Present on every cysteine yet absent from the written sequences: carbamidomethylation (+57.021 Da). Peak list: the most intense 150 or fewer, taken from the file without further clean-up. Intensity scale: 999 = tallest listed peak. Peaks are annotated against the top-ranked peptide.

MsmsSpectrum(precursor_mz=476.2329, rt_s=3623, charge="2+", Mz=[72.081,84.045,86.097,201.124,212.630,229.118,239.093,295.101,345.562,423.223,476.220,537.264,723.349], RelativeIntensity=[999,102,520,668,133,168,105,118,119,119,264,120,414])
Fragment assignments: imm(V) (72.081); imm(E-H2O) (84.045); a2 (201.124); b2 (229.118); y3 (423.223); y4 (537.264); y5 (723.349)
ID: VEWNFEK [0.99]
Formula: C45H62N10O13 | Bonds covered: 3 of 6 | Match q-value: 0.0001 | Neutral mass: 950.451 Da | Order not fixed by the main ion series: V1-E2, F5-K7

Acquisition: Taxonomy: Microbacterium sp. The digestion used trypsin. MS/MS acquired on Q Exactive HF.